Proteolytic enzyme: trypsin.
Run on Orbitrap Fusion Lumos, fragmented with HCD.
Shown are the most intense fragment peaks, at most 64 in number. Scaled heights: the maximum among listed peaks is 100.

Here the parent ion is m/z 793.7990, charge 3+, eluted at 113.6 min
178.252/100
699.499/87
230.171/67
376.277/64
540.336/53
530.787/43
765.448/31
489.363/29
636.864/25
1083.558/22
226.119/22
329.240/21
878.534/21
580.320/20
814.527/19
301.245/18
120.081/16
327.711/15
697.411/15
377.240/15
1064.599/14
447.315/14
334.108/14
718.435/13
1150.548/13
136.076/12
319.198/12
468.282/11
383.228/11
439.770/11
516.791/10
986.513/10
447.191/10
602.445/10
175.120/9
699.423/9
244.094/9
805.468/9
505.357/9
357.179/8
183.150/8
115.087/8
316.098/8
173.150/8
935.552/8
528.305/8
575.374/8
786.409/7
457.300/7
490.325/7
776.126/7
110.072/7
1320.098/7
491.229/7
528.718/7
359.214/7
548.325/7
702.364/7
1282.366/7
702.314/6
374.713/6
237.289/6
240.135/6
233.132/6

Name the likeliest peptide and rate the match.
[+229.1629]-VPNPQLGEM[+15.9949]ILQDPLIK[+229.1629]
Confidence in the match: secure, 99%
Close rivals: nothing close

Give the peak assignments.
intact tag = 230.171, a1 = 301.245, int GEM[+15.9949]-H2O = 316.098, b1 = 329.240, int GEM[+15.9949] = 334.108, int LQD = 357.179, y1 = 376.277, int LGEM[+15.9949] = 447.191, y2 = 489.363, b3 = 540.336, y3 = 602.445, y4 = 699.499, b5 = 765.448, y5 = 814.527, b6 = 878.534, b7 = 935.552, b8 = 1064.599

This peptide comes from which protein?
Adenylate cyclase (Dhaf_2542, B8FUF5), residues 128 to 144.

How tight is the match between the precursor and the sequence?
+4.3 ppm, based on a calculated m/z of 793.7956.

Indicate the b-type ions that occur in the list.
b1, b3, b5, b6, b7 and b8.